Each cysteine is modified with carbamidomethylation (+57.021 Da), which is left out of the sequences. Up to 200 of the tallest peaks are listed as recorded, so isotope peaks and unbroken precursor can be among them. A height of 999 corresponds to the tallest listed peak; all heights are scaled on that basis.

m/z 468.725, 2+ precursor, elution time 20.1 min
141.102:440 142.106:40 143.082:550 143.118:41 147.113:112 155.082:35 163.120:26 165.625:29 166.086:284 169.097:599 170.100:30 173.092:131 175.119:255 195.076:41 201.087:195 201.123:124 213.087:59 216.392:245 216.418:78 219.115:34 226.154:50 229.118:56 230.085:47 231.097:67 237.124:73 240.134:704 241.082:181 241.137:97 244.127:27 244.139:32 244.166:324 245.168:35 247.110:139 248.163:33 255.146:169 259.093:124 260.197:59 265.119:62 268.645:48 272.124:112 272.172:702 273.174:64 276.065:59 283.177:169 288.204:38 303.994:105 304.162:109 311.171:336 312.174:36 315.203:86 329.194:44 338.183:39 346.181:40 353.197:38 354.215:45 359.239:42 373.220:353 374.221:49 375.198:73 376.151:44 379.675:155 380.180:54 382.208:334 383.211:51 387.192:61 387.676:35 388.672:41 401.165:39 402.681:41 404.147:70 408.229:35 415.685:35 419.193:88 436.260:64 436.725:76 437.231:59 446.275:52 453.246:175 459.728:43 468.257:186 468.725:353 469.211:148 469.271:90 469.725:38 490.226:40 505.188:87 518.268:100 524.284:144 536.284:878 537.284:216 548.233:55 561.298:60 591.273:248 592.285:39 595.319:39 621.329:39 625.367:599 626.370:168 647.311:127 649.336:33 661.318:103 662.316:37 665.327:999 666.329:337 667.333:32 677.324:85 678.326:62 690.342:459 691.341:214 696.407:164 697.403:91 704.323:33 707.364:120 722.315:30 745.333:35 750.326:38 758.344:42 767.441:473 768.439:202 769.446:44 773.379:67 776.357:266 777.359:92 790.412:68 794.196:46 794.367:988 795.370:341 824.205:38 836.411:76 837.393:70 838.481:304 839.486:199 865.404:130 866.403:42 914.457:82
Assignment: AAEEYTPR
Probability correct: 0.99
Not ruled out: none in contention
Theoretical neutral mass: 935.4349 Da
Share of listed intensity explained: 37%
Bonds covered: 7 of 7
Taxon: Bos taurus
Observed mass: 935.435 Da
Identified fragments: 143.082 -> b2, 175.119 -> y1, 244.127 -> a3, 255.146 -> y2-17, 268.645 -> y4(2+), 272.124 -> b3, 272.172 -> y2, 273.174 -> y2 iso1, 373.220 -> y3, 374.221 -> y3 iso1, 401.165 -> b4, 468.725 -> precursor(2+), 518.268 -> y4-18, 536.284 -> y4, 537.284 -> y4 iso1, 647.311 -> y5-18, 665.327 -> y5, 666.329 -> y5 iso1, 667.333 -> y5 iso2, 776.357 -> y6-18, 777.359 -> y6-18 iso1, 794.367 -> y6, 795.370 -> y6 iso1, 865.404 -> y7, 866.403 -> y7 iso1

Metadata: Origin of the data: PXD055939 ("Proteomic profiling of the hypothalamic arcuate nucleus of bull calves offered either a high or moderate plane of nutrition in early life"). The sample material stems from Bos taurus. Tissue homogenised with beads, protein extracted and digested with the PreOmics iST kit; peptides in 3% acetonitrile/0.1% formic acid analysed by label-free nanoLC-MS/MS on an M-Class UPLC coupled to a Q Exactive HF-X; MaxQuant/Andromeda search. Conditions of this sample: material: hypothalamic arcuate nucleus. The protein sample was treated with trypsin for digestion. Method used for fragmentation: HCD.